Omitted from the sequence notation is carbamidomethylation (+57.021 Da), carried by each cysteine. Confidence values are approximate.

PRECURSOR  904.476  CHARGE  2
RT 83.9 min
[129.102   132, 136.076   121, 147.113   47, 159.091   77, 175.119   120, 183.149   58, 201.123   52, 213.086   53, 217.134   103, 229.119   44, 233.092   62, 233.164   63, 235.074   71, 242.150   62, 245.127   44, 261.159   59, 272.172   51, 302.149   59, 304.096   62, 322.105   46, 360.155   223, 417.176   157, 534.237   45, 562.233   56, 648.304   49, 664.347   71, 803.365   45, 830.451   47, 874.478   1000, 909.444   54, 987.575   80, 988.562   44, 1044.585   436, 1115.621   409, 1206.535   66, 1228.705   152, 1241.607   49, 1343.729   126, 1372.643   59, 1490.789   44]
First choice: YGPFDLAGIPIGAYTPR
Chance of being right: 99%
Modifications: none | Chemical formula: C86H126N20O23 | Share of listed intensity explained: 73% | Bonds covered: 9 of 16 | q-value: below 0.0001
Interpreted peaks:
[129.102   132 <none>, 136.076   121 <imm(Y)>, 147.113   47 <none>, 159.091   77 <none>, 175.119   120 <y1>, 183.149   58 <none>, 201.123   52 <DL-CO internal>, 213.086   53 <none>, 217.134   103 <PF-CO internal>, 229.119   44 <DL internal>, 233.092   62 <none>, 233.164   63 <none>, 235.074   71 <none>, 242.150   62 <LAG internal>, 245.127   44 <PF internal>, 261.159   59 <none>, 272.172   51 <y2>, 302.149   59 <GPF internal>, 304.096   62 <none>, 322.105   46 <none>, 360.155   223 <PFD internal>, 417.176   157 <GPFD internal>, 534.237   45 <none>, 562.233   56 <b5-H2O>, 648.304   49 <none>, 664.347   71 <y6>, 803.365   45 <b8-H2O>, 830.451   47 <none>, 874.478   1000 <y8>, 909.444   54 <none>, 987.575   80 <none>, 988.562   44 <none>, 1044.585   436 <y10>, 1115.621   409 <y11>, 1206.535   66 <none>, 1228.705   152 <y12>, 1241.607   49 <none>, 1343.729   126 <y13>, 1372.643   59 <none>, 1490.789   44 <y14>]

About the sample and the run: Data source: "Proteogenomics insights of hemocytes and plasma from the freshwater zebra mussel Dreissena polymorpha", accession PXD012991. The sample was obtained from Dreissena polymorpha. Proteins were digested with trypsin. Tandem mass spectra were obtained on Q Exactive.